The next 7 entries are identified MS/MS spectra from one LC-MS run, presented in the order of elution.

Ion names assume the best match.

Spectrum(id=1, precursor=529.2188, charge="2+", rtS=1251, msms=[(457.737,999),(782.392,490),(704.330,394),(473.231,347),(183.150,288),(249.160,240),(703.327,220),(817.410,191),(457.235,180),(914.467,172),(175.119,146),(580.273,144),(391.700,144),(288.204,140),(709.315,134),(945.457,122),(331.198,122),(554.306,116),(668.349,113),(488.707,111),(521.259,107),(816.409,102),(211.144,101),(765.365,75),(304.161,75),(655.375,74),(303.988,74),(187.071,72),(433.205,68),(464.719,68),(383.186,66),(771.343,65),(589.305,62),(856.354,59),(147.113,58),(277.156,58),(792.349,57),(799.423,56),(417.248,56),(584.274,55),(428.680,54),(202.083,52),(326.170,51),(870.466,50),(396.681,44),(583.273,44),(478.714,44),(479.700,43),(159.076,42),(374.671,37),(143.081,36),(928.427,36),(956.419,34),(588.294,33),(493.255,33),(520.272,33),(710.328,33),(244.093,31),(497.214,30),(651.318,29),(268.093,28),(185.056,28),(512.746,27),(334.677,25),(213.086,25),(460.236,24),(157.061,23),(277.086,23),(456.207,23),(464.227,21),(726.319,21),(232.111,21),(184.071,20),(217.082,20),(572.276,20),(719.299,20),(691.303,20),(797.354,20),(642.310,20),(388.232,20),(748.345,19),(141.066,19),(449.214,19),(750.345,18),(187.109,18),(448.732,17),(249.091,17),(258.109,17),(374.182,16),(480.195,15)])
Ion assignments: y1 (175.119), y2 (304.161), y3 (433.205), y4 (580.273), y5 (709.315), y6 (856.354), y6²⁺ (428.680), b2 (202.083), y5-H2O (691.303), y6-CH4SO (792.349), y6-CH4SO²⁺ (396.681), b2-H2O (184.071), b2-NH3 (185.056), precursor-CH4SO²⁺ (497.214)
Top hit: SNM(+15.99)EFEER
Match probability: 0.90
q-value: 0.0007
Source protein: High mobility group protein 20A (HMG20A, Q0VCL5)

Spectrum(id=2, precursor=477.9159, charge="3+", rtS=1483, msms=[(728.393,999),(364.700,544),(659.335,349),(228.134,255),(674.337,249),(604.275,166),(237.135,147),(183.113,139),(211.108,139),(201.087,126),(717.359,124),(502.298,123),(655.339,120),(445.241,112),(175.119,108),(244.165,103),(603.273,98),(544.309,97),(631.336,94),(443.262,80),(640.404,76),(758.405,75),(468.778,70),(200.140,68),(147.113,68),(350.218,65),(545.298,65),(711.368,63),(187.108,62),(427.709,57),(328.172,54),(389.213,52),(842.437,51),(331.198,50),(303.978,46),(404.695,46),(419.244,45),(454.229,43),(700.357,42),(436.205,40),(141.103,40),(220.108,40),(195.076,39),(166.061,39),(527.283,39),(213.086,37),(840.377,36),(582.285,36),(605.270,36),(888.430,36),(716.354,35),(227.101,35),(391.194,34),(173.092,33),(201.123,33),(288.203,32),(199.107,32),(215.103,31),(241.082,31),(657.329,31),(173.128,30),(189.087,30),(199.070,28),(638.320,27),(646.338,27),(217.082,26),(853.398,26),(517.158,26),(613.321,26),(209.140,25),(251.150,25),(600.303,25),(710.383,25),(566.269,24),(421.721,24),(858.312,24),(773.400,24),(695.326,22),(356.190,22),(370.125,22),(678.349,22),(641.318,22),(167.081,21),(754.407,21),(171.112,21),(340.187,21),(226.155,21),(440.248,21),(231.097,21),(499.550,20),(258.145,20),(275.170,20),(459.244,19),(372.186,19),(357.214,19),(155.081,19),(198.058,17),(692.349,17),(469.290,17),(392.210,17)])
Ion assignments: y1 (147.113), y2 (244.165), y3 (331.198), y4 (445.241), y5 (544.309), y6 (659.335), y7 (758.405), b3 (357.214), b5 (545.298), b6 (674.337), b7 (773.400), b8 (888.430), y2-H2O (226.155), b3-NH3 (340.187), b4-H2O (440.248), b5-H2O (527.283), b8-NH3²⁺ (436.205), a6 (646.338)
Top hit: KVETSEVDVNSPK
Match probability: 0.99
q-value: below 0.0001
Source protein: Nucleolar RNA helicase 2 (DDX21, A4FV23)
Probably co-isolated: INPELNQK (2+), giving b2 (228.134), y2 (275.170), y3 (389.213), b4 (454.229), y4 (502.298), y6 (728.393), y7 (842.437)

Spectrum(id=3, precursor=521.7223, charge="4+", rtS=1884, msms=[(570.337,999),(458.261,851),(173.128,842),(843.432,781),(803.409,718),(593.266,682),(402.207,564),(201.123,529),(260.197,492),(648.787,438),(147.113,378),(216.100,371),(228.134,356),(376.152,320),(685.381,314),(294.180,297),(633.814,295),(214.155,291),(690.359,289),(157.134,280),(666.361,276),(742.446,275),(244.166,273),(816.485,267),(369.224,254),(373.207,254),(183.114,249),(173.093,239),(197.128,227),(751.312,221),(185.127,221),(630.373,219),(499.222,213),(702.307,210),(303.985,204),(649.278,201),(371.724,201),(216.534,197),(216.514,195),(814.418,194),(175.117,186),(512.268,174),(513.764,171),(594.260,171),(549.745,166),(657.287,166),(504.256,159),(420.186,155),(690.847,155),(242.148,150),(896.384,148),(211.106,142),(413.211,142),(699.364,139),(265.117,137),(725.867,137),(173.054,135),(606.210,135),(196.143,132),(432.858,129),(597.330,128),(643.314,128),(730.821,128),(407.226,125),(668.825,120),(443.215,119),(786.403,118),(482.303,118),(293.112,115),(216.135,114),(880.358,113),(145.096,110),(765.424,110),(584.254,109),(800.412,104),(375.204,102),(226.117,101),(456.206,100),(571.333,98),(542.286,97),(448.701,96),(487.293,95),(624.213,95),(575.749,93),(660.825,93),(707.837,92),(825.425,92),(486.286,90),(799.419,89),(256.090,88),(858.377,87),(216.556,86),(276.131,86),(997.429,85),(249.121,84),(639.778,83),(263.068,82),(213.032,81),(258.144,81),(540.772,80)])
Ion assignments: y1 (175.117), y3 (443.215), y4 (542.286), y5 (702.307), y6²⁺ (420.186), y7 (896.384), y7²⁺ (448.701), y8 (997.429), y8²⁺ (499.222), y9²⁺ (549.745), y10²⁺ (593.266), y11²⁺ (657.287), y12²⁺ (730.821), b7 (624.213), y10-H2O²⁺ (584.254), y11-NH3²⁺ (648.787), b7-H2O (606.210)
Top hit: YGDGGSSFQSTTGHC(+57.02)VHMR
Match probability: 0.90
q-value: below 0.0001
Source protein: Heterogeneous nuclear ribonucleoprotein H2 (HNRNPH2, Q3SZF3)

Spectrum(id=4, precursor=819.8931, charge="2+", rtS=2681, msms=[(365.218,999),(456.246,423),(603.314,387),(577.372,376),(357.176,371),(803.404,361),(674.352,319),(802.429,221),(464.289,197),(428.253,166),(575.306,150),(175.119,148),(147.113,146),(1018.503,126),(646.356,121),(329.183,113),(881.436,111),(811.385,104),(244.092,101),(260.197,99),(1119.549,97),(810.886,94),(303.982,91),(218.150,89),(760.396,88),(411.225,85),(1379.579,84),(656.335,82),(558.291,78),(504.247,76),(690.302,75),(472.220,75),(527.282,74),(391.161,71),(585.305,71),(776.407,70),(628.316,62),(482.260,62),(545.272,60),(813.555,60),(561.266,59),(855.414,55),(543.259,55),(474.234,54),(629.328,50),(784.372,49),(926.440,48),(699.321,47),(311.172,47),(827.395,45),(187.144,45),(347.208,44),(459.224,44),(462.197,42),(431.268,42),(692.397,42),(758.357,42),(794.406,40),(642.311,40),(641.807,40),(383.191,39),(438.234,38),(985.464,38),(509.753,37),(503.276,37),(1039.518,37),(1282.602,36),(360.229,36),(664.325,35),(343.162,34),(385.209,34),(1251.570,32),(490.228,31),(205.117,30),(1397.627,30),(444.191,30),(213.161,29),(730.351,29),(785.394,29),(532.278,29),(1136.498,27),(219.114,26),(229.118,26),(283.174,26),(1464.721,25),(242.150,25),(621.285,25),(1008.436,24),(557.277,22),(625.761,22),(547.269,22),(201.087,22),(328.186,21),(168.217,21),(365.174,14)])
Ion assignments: y1 (147.113), y2 (260.197), y4 (503.276), y6 (794.406), y7 (881.436), y8 (1018.503), y8²⁺ (509.753), y9 (1119.549), y10 (1282.602), y10²⁺ (641.807), y11 (1397.627), y11²⁺ (699.321), y13²⁺ (784.372), b3 (242.150), b4 (357.176), b6 (621.285), b7 (758.357), b9 (1008.436), b10 (1136.498), b12 (1379.579), b12²⁺ (690.302), y6-H2O (776.407), a4 (329.183), a7 (730.351), precursor-H2O²⁺ (810.886), precursor-NH3²⁺ (811.385), y10²⁺ 13C (642.311)
Top hit: AGLDYTHSYQNEIK
Match probability: 0.99
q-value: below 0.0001
Source protein: Nesprin-2 (SYNE2, F1MF78)

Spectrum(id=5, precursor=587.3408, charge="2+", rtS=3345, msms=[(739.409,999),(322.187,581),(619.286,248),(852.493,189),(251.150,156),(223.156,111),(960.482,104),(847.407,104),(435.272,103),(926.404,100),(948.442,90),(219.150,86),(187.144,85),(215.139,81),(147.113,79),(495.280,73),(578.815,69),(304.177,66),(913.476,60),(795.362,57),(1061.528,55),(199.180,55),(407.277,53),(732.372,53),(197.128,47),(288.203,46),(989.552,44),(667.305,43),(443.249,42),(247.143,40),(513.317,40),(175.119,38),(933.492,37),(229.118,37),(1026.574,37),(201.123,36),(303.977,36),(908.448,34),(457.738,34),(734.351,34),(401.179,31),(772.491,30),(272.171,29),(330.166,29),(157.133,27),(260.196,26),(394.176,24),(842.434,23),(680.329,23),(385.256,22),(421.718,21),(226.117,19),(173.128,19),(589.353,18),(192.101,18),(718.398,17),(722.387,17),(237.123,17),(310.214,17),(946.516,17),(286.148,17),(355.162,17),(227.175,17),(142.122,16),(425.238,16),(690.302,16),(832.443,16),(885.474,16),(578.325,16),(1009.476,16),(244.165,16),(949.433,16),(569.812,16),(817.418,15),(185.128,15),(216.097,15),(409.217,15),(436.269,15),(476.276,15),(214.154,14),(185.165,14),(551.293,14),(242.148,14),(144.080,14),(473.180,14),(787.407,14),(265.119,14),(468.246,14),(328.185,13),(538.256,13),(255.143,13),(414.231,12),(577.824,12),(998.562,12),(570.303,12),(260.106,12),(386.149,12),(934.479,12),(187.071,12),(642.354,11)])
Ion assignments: y1 (175.119), y2 (272.171), y3 (385.256), y4 (513.317), y5 (642.354), y6 (739.409), y7 (852.493), y8 (989.552), y8²⁺ (495.280), b2 (185.128), b3 (322.187), b4 (435.272), y2-NH3 (255.143), y6-NH3 (722.387), b3-H2O (304.177), b8-NH3²⁺ (443.249), a2 (157.133), a4 (407.277), internal QL-CO (214.154), internal LH-CO (223.156), internal QL (242.148), internal LH (251.150), internal PEQ (355.162), internal IPEQ (468.246)
Top hit: ALHIPEQLPR
Match probability: 0.99
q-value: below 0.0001
Probably co-isolated: FVMQEEFSR (2+), giving b2 (247.143), y3 (409.217), y5 (667.305), y6 (795.362), y7 (926.404)

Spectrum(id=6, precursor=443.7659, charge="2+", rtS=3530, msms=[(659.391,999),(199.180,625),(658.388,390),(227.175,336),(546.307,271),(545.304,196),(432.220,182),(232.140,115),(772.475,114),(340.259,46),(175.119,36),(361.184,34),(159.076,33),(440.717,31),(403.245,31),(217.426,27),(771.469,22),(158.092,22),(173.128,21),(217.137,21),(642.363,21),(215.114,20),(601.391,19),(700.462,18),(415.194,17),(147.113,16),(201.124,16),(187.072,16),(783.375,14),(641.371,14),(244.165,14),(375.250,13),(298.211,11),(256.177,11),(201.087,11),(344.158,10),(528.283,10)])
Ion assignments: y1 (147.113), y5 (601.391), y6 (700.462), b2 (187.072), a2 (159.076)
Top hit: DAVEVLIK
Match probability: 0.90
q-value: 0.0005

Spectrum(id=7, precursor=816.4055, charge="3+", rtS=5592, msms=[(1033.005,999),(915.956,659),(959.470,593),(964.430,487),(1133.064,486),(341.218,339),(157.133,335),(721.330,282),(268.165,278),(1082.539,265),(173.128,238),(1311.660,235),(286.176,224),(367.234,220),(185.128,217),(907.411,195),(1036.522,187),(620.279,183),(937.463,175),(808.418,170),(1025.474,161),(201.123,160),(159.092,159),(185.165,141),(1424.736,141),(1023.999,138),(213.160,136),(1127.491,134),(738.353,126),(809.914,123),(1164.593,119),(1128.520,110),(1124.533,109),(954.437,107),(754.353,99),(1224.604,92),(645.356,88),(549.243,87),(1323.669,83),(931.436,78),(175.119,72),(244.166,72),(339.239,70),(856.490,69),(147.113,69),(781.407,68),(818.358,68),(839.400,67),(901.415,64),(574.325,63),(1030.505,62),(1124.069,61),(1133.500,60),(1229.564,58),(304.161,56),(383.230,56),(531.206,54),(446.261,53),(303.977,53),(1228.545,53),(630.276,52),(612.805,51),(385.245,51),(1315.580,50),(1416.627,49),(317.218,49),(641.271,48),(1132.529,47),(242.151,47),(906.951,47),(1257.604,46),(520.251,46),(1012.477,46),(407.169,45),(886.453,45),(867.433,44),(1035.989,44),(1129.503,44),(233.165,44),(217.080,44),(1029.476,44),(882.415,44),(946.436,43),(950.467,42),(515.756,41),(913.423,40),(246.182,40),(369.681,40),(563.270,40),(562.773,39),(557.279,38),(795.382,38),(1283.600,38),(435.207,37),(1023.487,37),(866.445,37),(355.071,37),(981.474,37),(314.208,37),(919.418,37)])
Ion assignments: y1 (175.119), y2 (304.161), y6 (738.353), y6²⁺ (369.681), y7 (839.400), y8 (954.437), y9 (1025.474), y10 (1124.533), y10²⁺ (562.773), y17²⁺ (886.453), b2 (217.080), b12 (1224.604), b12²⁺ (612.805), b13 (1323.669), y6-NH3 (721.330), b19-H2O²⁺ (959.470), y10²⁺ 13C (563.270)
Top hit: DTVTC(+57.02)VGHIIGAVVADTPEHAER
Match probability: 0.90
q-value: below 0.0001
Source protein: Xanthine dehydrogenase/oxidase (XDH, P80457)
Probably co-isolated: LVTSPC(+57.02)C(+57.02)IVTSTYGWTANMER (3+), giving b2 (213.160), b3 (314.208), y4 (549.243), y5 (620.279), b7 (818.358), y7 (907.411), b8 (931.436), y8 (964.430), b9 (1030.505), y9 (1127.491), y10 (1228.545), y11 (1315.580), y12 (1416.627)

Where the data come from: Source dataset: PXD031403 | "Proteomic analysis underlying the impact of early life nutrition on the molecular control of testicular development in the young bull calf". Taxon: Bos taurus. The sample: material: testes parenchyma. Protein digestion was performed with trypsin. The peptide ions were fragmented by HCD; the mass spectrometer was Q Exactive.